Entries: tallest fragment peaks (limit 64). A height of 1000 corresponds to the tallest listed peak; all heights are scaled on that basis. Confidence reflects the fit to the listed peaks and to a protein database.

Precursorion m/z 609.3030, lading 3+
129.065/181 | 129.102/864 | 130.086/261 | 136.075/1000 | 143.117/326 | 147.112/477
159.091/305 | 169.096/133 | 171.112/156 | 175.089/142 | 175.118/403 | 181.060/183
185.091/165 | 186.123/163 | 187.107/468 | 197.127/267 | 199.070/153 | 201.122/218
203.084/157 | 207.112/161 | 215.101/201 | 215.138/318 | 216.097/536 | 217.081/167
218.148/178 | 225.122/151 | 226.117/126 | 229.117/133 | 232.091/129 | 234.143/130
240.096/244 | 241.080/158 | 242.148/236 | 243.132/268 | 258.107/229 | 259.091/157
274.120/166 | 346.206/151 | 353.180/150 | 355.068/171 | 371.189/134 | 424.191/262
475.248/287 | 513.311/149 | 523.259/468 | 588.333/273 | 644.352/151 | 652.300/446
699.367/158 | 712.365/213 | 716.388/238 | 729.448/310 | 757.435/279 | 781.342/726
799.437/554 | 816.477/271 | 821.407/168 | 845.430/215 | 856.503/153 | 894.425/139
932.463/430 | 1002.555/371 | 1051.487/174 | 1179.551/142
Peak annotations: 147.112 is y1 | 218.148 is y2 | 346.206 is y3 | 475.248 is y4 | 588.333 is y5 | 716.388 is y6 | 845.430 is y7 | 932.463 is y8 | 424.191 is b4 | 523.259 is b5 | 652.300 is b6 | 781.342 is b7 | 894.425 is b8 | 129.102 is y1-H2O | 130.086 is y1-NH3 | 201.122 is y2-NH3 | 699.367 is y6-NH3 | 353.180 is int EQL-H2O | 371.189 is int EQL
Interpretation: HSQAVEELSEQLEQAK (99%)
Modified residues: none; Theoretical neutral mass: 1824.8854 Da; Precursor mass error: +1.0 ppm; Bonds covered: 12 of 15; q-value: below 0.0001; Precursor neutral mass: 1824.887 Da; Order not fixed by the main ion series: H1-A4

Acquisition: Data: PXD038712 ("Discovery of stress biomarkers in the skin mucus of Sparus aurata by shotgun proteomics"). Organism(s): Sparus aurata. The sample: material: skin mucus; treatment: hypoxia. The digesting enzyme was trypsin. Spectrometer: Q Exactive.